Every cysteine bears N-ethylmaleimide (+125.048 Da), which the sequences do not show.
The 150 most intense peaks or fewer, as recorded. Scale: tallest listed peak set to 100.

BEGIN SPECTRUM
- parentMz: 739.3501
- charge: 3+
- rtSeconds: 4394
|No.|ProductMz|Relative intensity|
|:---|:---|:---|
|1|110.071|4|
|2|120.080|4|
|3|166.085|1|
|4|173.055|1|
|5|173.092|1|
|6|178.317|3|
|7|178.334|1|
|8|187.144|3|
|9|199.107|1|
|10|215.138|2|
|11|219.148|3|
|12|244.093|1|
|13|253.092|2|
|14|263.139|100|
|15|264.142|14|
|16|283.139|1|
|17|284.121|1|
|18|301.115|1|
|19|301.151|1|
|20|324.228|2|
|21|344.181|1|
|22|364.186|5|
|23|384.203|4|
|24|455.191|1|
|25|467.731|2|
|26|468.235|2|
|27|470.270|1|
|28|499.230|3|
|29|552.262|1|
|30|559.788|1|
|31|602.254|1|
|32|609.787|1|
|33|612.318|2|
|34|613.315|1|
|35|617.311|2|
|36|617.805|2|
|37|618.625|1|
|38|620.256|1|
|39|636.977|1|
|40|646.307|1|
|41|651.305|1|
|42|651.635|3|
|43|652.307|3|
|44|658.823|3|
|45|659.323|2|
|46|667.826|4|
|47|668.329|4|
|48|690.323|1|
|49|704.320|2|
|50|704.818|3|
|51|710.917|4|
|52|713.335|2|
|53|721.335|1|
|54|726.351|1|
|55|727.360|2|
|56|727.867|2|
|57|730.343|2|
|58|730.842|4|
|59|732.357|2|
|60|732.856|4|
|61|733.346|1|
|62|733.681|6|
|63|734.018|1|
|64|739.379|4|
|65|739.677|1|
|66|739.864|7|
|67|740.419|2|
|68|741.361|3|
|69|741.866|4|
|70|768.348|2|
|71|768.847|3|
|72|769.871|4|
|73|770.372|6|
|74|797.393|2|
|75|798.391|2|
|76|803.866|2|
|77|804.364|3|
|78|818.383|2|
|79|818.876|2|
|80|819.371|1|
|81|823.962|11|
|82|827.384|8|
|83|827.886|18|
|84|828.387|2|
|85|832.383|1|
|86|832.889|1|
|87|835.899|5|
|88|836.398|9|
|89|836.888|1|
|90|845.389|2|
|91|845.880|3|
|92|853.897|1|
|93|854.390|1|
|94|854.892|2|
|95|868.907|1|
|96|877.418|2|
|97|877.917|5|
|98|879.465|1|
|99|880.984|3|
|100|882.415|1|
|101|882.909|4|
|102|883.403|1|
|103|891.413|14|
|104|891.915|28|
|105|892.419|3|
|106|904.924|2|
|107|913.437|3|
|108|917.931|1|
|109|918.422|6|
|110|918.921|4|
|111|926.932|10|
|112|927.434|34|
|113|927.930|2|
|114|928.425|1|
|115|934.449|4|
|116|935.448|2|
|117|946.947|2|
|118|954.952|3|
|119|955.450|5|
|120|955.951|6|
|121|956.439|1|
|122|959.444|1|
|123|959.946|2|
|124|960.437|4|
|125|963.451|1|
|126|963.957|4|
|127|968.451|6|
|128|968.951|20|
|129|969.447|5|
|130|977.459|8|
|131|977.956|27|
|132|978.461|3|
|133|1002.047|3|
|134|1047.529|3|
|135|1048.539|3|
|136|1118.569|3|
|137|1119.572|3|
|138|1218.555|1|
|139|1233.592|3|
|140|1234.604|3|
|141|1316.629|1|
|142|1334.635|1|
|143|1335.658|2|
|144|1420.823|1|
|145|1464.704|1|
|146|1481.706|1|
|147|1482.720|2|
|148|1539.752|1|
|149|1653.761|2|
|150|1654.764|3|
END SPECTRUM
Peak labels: 166.085 is y1, 263.139 is y2, 364.186 is y3, 690.323 is y19+++, 384.203 is b3, 499.230 is b4, 612.318 is b5, 726.351 is b6, 797.393 is b7, 934.449 is b8, 467.731 is b8++, 1047.529 is b9, 1118.569 is b10, 559.788 is b10++, 1233.592 is b11, 617.311 is b11++, 1334.635 is b12, 667.826 is b12++, 1481.706 is b13, 741.361 is b13++, 769.871 is b14++, 1653.761 is b15, 827.384 is b15++, 891.413 is b16++, 926.932 is b17++, 977.459 is b18++, 1316.629 is b12-H2O, 658.823 is b12-H2O++, 1464.704 is b13-NH3, 732.357 is b13-H2O++, 732.856 is b13-NH3++, 818.383 is b15-H2O++, 882.415 is b16-H2O++, 882.909 is b16-NH3++, 917.931 is b17-H2O++, 918.422 is b17-NH3++, 968.451 is b18-H2O++, 968.951 is b18-NH3++, 219.148 is a2, 733.346 is precursor-H2O+++, 733.681 is precursor-NH3+++, 173.055 is GD internal, 173.092 is AT internal, 199.107 is TP internal, 244.093 is DQ internal, 253.092 is HD internal, 283.139 is QAT-H2O internal, 301.115 is GDQ internal, 301.151 is QAT internal, 110.071 is imm. H, 120.080 is imm. F, 264.142 is y2 13C, 468.235 is b8++ 13C, 659.323 is b12-H2O++ 13C, 668.329 is b12++ 13C, 734.018 is precursor-NH3+++ 13C, 741.866 is b13++ 13C, 770.372 is b14++ 13C, 798.391 is b7 13C, 883.403 is b16-NH3++ 13C, 891.915 is b16++ 13C, 892.419 is b16++ 13C2, 918.921 is b17-NH3++ 13C, 935.448 is b8 13C, 969.447 is b18-NH3++ 13C, 1048.539 is b9 13C, 1119.572 is b10 13C, 1234.604 is b11 13C, 1482.720 is b13 13C, 1654.764 is b15 13C
Candidate peptides:
1. FVHDLNAHLADTFGDQATPF, probability 99%
Modified residues: none
Molecular formula: C101H142N26O31
Bonds covered: 18 of 19
Organism: Rhodotorula toruloides
Measured neutral mass: 2215.028 Da
Termini: one end was not made by the enzyme
Residues whose order the peaks leave open: V2-H3

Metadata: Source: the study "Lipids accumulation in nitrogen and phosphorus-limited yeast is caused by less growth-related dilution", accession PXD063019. Species in the dataset: Yarrowia lipolytica and Rhodotorula toruloides. Sample details: strain: IFO0880; material: cells; method: label-free data-dependent acquisition, Orbitrap Fusion Lumos. Proteins were subjected to digestion with trypsin. Fragmented by HCD.